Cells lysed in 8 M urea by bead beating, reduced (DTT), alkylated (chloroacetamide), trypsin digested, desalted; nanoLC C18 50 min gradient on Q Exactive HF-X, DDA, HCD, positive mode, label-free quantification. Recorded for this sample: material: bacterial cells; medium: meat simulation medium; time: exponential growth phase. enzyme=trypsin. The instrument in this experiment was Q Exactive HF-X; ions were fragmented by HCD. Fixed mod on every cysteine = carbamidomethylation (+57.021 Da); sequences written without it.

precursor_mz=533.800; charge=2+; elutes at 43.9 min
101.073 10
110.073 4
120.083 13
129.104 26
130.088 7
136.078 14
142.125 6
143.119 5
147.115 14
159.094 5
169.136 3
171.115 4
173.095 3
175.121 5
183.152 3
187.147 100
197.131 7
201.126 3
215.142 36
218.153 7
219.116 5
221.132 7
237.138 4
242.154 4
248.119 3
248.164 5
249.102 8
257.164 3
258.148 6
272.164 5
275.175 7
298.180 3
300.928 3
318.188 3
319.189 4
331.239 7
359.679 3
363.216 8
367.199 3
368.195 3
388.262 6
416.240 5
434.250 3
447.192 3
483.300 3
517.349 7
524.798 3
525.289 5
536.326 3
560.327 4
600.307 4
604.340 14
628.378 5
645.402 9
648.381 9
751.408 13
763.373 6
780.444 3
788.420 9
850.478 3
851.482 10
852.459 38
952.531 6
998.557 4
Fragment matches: 147.115 -> y(1) +K, 275.175 -> y(2) +Q, 388.262 -> y(3) +L, 604.340 -> y(5) +SE, 751.408 -> y(6) +F, 852.459 -> y(7) +T, 215.142 -> b(2) +TL, 129.104 -> y(1)-H2O, 130.088 -> y(1)-NH3, 257.164 -> y(2)-H2O, 258.148 -> y(2)-NH3, 367.199 -> y(6)-H2O^2+, 197.131 -> b(2)-H2O, 298.180 -> b(3)-H2O, 187.147 -> a(2), 524.798 -> precursor-H2O^2+, 525.289 -> precursor-NH3^2+, 242.154 -> int(LQ), 101.073 -> imm Q, 120.083 -> imm F
Candidate peptides:
1. TLTFSELQK: very high, 99%
Modified residues: none
Monoisotopic mass: 1065.5706 Da
Share of listed intensity explained: 58%
Bond coverage: 6 of 8
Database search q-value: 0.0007
From protein: 2-succinylbenzoate--CoA ligase (menE, A0A7Z8CYQ9)
Measured neutral mass: 1065.585 Da
Order taken from the database: T1-L2, S5-E6